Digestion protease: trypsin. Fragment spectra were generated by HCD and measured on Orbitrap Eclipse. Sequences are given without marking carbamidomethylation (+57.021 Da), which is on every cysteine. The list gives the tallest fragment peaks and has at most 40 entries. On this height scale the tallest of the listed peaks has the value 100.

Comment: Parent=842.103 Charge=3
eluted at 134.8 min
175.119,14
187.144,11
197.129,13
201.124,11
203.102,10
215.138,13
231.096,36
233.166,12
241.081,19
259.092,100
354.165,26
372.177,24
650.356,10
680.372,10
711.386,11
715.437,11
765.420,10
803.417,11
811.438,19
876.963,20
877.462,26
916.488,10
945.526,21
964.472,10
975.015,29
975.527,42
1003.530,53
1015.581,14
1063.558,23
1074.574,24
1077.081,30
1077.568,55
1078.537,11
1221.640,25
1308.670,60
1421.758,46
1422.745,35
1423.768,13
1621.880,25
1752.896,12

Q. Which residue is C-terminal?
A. The residue is arginine (R).

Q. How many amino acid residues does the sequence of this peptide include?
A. Peptide length = 22 residues.

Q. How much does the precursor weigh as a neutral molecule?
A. (m/z − 1.00728) × 3 = 2523.287 Da.

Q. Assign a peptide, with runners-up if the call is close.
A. {"EEIFGPVMSILSFETEAEVLKR": 0.99}

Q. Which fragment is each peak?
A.
- y1, 175.119
- internal PV, 197.129
- internal SI, 201.124
- a2, 231.096
- b2-H2O, 241.081
- b2, 259.092
- b3-H2O, 354.165
- b3, 372.177
- y12^2, 711.386
- y6, 715.437
- y14^2, 811.438
- y15^2, 876.963
- y15^2 iso1, 877.462
- y8, 945.526
- y17^2, 975.015
- y18^2, 1003.530
- y9, 1074.574
- y19^2, 1077.081
- y10, 1221.640
- y11, 1308.670
- y12, 1421.758
- y14, 1621.880
- y15, 1752.896